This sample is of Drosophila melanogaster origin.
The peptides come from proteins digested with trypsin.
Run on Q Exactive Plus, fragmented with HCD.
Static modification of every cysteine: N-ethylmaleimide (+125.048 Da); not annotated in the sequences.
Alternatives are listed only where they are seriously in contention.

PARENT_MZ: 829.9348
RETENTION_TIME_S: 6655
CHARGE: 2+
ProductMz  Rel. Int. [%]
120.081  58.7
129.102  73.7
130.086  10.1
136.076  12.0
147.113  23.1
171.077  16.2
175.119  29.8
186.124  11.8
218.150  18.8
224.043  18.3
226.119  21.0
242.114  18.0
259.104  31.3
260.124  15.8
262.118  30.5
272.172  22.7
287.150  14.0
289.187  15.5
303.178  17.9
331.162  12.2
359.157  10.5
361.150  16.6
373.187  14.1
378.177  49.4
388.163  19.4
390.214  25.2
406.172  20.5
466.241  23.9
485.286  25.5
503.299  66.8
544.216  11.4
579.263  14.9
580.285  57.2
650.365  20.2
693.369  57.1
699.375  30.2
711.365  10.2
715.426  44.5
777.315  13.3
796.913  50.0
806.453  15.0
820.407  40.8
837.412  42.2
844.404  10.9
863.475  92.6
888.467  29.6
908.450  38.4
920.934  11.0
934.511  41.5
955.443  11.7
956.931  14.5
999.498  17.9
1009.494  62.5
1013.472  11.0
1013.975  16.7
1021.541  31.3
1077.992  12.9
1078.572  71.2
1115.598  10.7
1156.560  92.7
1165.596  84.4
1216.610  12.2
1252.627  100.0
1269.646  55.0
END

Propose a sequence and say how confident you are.
FNKLFTAGQYAEAAK
How sure: very likely

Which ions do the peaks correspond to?
147.113 y1; 218.150 y2; 289.187 y3; 837.412 y8; 908.450 y9; 1009.494 y10; 1156.560 y11; 1269.646 y12; 699.375 y13++; 262.118 b2; 390.214 b3; 503.299 b4; 650.365 b5; 129.102 y1-H2O; 130.086 y1-NH3; 1252.627 y12-NH3; 373.187 b3-NH3; 485.286 b4-H2O; 120.081 imm(F); 136.076 imm(Y)

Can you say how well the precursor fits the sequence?
From the calculated m/z, 829.9305, an error of +5.2 ppm follows.